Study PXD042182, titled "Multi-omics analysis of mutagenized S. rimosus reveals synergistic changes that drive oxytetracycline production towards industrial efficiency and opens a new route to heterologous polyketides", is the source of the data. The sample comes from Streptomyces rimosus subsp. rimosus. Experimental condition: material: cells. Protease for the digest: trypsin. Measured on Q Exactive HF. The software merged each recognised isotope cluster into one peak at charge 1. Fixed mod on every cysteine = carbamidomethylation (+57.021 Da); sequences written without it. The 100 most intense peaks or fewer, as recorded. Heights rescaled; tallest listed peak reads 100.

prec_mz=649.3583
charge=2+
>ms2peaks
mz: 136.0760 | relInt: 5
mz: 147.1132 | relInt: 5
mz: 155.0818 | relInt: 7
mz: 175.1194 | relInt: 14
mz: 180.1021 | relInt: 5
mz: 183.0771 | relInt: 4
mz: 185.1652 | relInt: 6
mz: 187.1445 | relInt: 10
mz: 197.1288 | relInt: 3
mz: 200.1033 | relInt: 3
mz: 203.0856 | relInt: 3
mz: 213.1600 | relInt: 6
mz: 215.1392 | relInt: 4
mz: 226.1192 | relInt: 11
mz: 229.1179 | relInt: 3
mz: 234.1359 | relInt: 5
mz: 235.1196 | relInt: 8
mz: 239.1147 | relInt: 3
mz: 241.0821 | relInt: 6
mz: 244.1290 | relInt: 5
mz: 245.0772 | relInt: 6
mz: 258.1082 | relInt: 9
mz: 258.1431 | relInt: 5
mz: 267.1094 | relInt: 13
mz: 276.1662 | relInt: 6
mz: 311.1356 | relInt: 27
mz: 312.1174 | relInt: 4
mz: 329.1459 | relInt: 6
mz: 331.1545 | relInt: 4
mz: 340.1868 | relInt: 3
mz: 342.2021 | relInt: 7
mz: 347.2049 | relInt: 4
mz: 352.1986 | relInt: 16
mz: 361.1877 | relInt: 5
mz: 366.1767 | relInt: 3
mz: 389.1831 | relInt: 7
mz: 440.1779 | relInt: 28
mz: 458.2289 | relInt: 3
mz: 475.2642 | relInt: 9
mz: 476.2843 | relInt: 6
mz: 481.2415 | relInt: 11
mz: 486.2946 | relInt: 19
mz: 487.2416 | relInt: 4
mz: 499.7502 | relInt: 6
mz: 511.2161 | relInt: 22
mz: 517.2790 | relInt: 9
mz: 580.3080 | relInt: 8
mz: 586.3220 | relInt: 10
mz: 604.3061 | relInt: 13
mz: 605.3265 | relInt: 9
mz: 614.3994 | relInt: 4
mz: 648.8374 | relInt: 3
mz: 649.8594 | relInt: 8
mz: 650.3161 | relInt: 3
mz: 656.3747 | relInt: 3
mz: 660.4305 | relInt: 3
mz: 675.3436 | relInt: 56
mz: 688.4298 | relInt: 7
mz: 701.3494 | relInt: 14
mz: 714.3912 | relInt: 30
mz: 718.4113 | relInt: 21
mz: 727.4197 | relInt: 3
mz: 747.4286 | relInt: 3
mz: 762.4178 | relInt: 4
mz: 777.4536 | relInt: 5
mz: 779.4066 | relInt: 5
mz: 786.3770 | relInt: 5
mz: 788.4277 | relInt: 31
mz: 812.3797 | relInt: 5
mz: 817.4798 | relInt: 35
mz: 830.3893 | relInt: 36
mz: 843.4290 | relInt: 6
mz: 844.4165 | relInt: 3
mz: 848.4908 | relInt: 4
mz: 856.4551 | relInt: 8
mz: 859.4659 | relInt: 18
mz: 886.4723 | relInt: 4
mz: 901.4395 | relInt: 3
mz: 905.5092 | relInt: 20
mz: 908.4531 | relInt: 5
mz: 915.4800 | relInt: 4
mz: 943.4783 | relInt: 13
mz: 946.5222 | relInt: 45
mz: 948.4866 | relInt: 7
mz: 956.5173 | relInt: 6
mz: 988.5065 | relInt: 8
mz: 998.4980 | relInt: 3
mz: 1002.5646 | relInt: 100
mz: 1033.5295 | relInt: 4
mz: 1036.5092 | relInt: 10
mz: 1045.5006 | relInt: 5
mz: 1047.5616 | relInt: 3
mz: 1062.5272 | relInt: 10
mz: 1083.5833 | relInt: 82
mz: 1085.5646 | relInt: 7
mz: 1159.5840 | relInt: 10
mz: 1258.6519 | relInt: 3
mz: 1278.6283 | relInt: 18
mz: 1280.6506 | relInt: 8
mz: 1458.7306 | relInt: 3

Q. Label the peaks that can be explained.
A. [(1083.5833, "y9"), (946.5222, "y8"), (817.4798, "y7"), (718.4113, "y6"), (352.1986, "b3"), (175.1194, "y1"), (481.2415, "b4"), (187.1445, "a2"), (605.3265, "y5"), (580.3080, "b5"), (342.2021, "int(EVI)"), (276.1662, "y2"), (476.2843, "y4"), (215.1392, "b2"), (347.2049, "b6^2+"), (197.1288, "b2-H2O"), (366.1767, "int(HEV)")]

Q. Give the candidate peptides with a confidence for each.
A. TLHEVIETVTR (near certain, 99%)